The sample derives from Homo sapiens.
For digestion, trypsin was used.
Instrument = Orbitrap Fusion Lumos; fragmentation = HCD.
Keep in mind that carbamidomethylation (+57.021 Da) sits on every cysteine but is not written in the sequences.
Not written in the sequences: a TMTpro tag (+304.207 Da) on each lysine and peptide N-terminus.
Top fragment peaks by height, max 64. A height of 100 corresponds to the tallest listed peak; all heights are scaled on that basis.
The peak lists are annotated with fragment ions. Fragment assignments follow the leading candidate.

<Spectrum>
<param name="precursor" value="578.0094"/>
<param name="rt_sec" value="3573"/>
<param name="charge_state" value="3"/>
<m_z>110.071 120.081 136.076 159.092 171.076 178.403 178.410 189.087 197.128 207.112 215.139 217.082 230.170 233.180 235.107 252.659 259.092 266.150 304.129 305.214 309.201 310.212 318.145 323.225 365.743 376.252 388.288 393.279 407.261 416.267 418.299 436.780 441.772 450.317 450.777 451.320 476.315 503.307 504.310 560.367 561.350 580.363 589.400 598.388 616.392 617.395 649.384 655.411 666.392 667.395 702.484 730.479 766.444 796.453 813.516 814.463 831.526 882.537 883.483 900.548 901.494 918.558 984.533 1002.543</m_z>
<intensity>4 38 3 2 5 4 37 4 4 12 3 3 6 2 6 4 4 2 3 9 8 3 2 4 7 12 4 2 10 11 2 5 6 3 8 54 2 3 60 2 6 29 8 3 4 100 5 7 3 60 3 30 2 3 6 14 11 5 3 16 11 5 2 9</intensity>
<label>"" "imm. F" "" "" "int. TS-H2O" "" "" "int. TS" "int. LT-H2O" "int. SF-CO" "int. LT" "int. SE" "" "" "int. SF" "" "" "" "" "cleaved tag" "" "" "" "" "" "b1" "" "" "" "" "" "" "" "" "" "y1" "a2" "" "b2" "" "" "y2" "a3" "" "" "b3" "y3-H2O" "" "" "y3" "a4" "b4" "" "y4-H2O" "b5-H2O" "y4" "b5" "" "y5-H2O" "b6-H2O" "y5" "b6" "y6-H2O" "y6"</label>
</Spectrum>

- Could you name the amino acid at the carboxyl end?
  It is lysine (K).

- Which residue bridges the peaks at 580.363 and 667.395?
  The gap is 87.032, which matches serine (S), residue mass 87.032.

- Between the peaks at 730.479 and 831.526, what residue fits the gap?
  A residue mass of 101.048, that of threonine (T), matches the observed gap of 101.047.

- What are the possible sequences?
  AQLLTSFSEK (prob. 0.99)

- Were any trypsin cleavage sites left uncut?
  No missed sites.